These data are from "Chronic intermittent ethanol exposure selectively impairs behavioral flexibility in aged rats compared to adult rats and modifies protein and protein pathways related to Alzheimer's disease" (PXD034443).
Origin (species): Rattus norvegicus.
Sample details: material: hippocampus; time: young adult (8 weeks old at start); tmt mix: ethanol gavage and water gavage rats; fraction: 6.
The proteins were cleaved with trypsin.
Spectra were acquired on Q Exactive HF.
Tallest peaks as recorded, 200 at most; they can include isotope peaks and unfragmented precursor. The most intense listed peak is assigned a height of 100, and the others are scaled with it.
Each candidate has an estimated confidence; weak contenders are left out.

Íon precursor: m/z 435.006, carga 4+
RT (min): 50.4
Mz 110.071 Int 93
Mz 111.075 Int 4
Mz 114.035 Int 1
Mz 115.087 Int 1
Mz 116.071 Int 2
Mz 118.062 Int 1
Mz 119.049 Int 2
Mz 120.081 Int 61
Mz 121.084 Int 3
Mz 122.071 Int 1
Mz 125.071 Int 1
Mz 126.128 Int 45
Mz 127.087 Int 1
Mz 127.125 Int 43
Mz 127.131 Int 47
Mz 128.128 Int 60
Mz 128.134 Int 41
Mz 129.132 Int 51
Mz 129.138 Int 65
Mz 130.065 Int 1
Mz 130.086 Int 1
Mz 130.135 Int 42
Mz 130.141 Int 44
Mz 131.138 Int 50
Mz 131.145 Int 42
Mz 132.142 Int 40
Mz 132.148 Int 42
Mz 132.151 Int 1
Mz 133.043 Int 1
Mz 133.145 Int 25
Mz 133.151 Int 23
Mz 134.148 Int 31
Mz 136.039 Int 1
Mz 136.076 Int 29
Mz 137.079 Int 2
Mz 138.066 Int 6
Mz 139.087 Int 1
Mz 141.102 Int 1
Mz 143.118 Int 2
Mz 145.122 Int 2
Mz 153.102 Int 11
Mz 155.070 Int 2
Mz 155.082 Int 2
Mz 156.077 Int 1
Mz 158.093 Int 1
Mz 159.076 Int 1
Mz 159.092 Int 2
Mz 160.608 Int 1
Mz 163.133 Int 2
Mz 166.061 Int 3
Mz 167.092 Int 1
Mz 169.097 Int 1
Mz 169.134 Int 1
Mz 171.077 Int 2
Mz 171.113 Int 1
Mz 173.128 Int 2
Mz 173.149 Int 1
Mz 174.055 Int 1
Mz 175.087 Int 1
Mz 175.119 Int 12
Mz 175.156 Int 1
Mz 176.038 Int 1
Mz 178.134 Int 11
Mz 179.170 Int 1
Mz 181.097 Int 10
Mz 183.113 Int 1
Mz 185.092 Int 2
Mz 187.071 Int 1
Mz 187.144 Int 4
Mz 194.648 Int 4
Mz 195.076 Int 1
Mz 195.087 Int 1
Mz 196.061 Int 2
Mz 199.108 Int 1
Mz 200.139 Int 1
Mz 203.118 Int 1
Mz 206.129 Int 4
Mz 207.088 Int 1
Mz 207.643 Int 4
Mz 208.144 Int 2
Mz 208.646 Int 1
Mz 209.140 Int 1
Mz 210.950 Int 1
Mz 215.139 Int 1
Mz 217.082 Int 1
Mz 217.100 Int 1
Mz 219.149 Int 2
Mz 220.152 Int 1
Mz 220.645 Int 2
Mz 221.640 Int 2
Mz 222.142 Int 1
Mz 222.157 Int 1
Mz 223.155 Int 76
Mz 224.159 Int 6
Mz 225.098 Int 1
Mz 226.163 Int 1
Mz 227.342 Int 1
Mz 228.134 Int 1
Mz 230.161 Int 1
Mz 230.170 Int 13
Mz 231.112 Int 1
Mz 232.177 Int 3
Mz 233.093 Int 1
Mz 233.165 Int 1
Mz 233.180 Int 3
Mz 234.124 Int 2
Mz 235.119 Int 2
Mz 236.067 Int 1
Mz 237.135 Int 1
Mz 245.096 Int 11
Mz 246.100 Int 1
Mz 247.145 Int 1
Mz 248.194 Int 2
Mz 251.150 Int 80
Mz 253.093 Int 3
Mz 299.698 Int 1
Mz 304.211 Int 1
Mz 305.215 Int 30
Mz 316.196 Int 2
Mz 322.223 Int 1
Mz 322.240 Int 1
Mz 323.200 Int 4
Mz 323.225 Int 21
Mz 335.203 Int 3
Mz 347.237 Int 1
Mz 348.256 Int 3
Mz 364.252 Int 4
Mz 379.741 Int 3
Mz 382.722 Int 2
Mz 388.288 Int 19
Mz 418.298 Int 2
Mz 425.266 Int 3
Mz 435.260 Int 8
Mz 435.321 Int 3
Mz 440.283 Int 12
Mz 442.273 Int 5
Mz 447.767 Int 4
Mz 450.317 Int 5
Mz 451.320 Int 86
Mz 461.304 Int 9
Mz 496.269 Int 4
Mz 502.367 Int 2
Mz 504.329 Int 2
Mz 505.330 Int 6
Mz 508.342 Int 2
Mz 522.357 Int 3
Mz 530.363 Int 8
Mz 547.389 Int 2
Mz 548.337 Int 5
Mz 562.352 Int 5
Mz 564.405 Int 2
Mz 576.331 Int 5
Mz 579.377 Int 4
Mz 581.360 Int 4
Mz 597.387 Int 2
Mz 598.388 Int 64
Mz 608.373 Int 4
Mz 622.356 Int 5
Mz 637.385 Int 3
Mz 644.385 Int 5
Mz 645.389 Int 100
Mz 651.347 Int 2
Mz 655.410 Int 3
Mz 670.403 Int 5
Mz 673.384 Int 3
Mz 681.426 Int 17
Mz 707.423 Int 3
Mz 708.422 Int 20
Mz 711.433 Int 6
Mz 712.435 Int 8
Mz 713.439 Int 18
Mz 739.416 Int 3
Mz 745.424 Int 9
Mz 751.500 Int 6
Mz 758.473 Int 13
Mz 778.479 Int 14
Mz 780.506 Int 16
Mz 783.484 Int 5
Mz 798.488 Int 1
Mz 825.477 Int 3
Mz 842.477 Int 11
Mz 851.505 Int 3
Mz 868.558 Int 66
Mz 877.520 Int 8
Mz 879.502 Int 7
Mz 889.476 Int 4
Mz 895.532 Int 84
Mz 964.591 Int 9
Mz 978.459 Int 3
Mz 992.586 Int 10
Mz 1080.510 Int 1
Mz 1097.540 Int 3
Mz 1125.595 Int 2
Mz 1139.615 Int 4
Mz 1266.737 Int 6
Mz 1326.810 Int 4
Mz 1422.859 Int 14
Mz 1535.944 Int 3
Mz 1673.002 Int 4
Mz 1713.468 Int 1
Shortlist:
#1 HLPK(tmtpro)DPM(ox)FK(tmtpro) [0.99]
Modifications: a TMTpro tag on K4, oxidation on M7 and a TMTpro tag on K9
Calculated mass: 1735.9940 Da
Bonds covered: 6 of 8
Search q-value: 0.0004
Residues the ladder does not order: H1-L2, P3-K4
Marked peaks:
* 451.320 = y1
* 226.163 = y1++
* 598.388 = y2
* 299.698 = y2++
* 745.424 = y3
* 842.477 = y4
* 251.150 = b2
* 780.506 = b4
* 895.532 = b5
* 992.586 = b6
* 1139.615 = b7
* 581.360 = y2-NH3
* 681.426 = y3-CH4SO
* 778.479 = y4-CH4SO
* 1422.859 = y7-CH4SO
* 1535.944 = y8-CH4SO
* 877.520 = b5-H2O
* 223.155 = a2
* 964.591 = a6
* 217.100 = PM(ox)-CO internal
* 245.096 = PM(ox) internal
* 502.367 = PK(tmtpro)-CO internal
* 530.363 = PK(tmtpro) internal
* 548.337 = K(tmtpro)D internal
* 645.389 = PK(tmtpro)D internal
* 758.473 = LPK(tmtpro)D internal
* 889.476 = PK(tmtpro)DPM(ox) internal
* 110.071 = imm H
* 120.081 = imm F
* 305.215 = cleaved tag
* 126.128 = tag reporter
* 127.125 = tag reporter
* 127.131 = tag reporter
* 128.128 = tag reporter
* 128.134 = tag reporter
* 129.132 = tag reporter
* 129.138 = tag reporter
* 130.135 = tag reporter
* 130.141 = tag reporter
* 131.138 = tag reporter
* 131.145 = tag reporter
* 132.142 = tag reporter
* 132.148 = tag reporter
* 132.151 = tag reporter
* 133.145 = tag reporter
* 133.151 = tag reporter
* 134.148 = tag reporter
* 111.075 = imm H 13C
* 121.084 = imm F 13C
* 224.159 = a2 13C
* 246.100 = PM(ox) internal 13C